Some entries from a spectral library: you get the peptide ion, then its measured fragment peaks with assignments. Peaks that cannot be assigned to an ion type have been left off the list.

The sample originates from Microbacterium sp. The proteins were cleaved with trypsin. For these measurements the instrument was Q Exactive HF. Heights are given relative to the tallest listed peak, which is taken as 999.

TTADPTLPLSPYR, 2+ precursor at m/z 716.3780
[136.076, 96] [imm Y];
[173.092, 29] [internal TA];
[175.105, 249] [a2];
[175.121, 86] [y1];
[181.097, 140] [internal PT-H2O];
[185.092, 287] [b2-H2O];
[199.108, 104] [internal PT];
[203.102, 356] [b2];
[256.129, 157] [b3-H2O];
[288.119, 83] [internal TAD];
[294.181, 95] [internal PTL-H2O];
[312.192, 66] [internal PTL];
[314.133, 32] [internal DPT];
[371.157, 56] [b4-H2O];
[389.166, 183] [b4];
[418.206, 25] [y3-NH3];
[435.235, 81] [y3];
[486.214, 26] [b5];
[522.272, 32] [y4];
[682.348, 36] [b7-H2O];
[700.355, 34] [b7];
[732.404, 999] [y6];
[845.493, 91] [y7];
[946.540, 106] [y8];
[1025.581, 36] [y9-H2O];
[1043.590, 936] [y9];
[1158.611, 147] [y10];
[1229.652, 152] [y11]
Estimated confidence: confident